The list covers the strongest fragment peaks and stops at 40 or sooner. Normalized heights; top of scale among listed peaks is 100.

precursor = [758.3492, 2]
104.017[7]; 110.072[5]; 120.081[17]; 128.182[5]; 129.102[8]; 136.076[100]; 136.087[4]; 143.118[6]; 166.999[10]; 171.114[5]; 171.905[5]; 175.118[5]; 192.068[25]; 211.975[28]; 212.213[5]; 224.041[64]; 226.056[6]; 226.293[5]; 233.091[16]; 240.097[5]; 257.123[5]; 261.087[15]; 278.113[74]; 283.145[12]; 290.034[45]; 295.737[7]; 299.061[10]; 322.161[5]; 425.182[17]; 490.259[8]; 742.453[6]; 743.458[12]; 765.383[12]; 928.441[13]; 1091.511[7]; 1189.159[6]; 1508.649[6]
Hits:
  YNFYYFQQQSK	very strong
Precursor error: +0.5 ppm
Matched intensity: 47%
Bond coverage: 5 of 10
Species: Bacillus subtilis
Stretches of unproven order: Y1-N2, F6-Q7, Q8-K11
Annotated peaks:
104.017[7] <?>; 110.072[5] <?>; 120.081[17] <immonium F>; 128.182[5] <?>; 129.102[8] <y1-H2O>; 136.076[100] <immonium Y>; 136.087[4] <?>; 143.118[6] <?>; 166.999[10] <?>; 171.114[5] <?>; 171.905[5] <?>; 175.118[5] <?>; 192.068[25] <?>; 211.975[28] <?>; 212.213[5] <?>; 224.041[64] <?>; 226.056[6] <?>; 226.293[5] <?>; 233.091[16] <?>; 240.097[5] <?>; 257.123[5] <internal QQ>; 261.087[15] <b2-NH3>; 278.113[74] <b2>; 283.145[12] <?>; 290.034[45] <?>; 295.737[7] <?>; 299.061[10] <?>; 322.161[5] <?>; 425.182[17] <b3>; 490.259[8] <y4>; 742.453[6] <?>; 743.458[12] <?>; 765.383[12] <y6>; 928.441[13] <y7>; 1091.511[7] <y8>; 1189.159[6] <?>; 1508.649[6] <?>

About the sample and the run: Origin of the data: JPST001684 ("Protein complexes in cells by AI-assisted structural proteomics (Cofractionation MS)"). Derived from Bacillus subtilis subsp. subtilis str. 168. Sample conditions: strain: 168. Digestion: trypsin. Acquired on Q Exactive.